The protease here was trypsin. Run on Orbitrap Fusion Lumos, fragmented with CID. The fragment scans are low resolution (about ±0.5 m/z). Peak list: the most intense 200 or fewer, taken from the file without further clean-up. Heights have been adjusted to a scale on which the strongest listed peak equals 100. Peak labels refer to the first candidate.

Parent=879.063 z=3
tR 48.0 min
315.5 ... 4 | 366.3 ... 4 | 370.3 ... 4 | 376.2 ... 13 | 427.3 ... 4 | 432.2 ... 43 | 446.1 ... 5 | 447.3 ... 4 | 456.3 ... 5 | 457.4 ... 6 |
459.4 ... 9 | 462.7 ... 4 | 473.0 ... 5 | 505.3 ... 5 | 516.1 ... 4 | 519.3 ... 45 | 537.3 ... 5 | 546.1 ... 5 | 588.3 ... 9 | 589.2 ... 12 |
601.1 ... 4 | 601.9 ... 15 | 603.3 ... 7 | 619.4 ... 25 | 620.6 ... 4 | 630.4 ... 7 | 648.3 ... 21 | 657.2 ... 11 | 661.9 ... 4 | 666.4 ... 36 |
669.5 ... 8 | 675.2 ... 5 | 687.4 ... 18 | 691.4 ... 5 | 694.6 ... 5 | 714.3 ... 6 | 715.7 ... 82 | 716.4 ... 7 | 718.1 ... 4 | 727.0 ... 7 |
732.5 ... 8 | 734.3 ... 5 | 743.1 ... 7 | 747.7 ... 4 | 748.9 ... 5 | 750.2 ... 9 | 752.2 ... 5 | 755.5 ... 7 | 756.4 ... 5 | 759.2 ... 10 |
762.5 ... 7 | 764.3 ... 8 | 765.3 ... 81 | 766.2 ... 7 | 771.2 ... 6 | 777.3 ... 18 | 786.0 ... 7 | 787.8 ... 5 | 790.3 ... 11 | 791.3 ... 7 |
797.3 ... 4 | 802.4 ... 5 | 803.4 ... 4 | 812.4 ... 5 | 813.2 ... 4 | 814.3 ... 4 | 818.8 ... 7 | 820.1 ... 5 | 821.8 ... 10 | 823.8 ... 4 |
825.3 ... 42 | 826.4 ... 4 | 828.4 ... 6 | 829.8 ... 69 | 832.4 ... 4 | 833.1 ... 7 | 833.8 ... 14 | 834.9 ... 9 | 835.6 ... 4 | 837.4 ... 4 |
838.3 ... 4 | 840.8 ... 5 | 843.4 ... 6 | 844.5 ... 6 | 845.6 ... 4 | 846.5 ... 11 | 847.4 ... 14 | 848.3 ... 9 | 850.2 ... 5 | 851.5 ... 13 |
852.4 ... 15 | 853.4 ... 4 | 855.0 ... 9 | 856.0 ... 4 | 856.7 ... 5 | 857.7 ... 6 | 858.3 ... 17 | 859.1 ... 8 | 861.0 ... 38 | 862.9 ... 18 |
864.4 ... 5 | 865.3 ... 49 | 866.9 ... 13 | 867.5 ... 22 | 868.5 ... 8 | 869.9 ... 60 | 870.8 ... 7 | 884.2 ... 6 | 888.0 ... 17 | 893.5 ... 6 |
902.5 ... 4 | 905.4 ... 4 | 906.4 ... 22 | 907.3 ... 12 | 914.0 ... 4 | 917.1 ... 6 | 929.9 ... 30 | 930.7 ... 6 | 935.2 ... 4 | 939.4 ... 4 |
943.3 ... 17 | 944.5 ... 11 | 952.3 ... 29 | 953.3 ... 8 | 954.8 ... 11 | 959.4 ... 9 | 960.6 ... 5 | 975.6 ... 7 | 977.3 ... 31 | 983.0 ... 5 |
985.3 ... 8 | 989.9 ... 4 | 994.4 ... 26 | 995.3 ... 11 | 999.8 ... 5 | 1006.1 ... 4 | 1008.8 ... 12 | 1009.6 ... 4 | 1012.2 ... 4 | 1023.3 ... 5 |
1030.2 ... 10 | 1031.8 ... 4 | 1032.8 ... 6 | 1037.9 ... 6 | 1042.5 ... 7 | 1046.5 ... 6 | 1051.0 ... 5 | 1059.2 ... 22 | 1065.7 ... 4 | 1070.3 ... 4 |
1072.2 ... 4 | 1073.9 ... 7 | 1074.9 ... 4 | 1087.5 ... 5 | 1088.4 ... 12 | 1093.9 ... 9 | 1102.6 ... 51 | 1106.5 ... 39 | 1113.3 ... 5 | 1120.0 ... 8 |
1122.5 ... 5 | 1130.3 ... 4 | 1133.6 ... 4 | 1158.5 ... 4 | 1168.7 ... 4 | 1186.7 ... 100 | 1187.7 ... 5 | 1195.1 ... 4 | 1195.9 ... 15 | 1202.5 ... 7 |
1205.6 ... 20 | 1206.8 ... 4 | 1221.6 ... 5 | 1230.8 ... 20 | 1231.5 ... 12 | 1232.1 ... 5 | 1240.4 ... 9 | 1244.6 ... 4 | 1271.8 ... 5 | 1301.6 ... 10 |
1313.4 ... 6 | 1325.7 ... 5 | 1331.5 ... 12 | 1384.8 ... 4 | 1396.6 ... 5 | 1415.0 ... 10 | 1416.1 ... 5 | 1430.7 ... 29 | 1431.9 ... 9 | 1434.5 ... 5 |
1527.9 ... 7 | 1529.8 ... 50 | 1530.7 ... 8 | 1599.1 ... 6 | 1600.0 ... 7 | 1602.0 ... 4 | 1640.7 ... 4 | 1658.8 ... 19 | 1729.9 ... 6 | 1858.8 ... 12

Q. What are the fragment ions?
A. 432.2 y3 | 519.3 y4 | 589.2 b3 | 648.3 y5 | 666.4 b9(2+) | 715.7 b10(2+) | 765.3 b11(2+) | 777.3 y6 | 829.8 b12(2+) | 846.5 y14(2+) | 865.3 b13(2+) | 906.4 y7 | 907.3 y7 M+1 | 929.9 b14(2+) | 959.4 y8-H2O | 977.3 y8 | 994.4 b15(2+) | 1059.2 b16(2+) | 1088.4 y18(2+) or y9-H2O | 1102.6 b17(2+) | 1106.5 y9 | 1186.7 b18-H2O(2+) | 1202.5 b8 | 1205.6 y10 | 1206.8 y10 M+1 | 1331.5 b9 | 1430.7 b10 | 1529.8 b11 | 1530.7 b11 M+1 | 1658.8 b12 | 1858.8 b14

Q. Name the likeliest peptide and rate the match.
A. (tmt)-TEEPEEEEEVVEAEEESWAR
ID confidence: 99%

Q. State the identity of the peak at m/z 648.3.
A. m/z 648.3 is assigned as y5, that is, the last 5 residues (ESWAR), charge 1+.

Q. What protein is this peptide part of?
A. Zinc finger protein 219 (Znf219, Q6IQX8), residues 426 to 445; the same sequence is also encoded elsewhere (other genes: 1).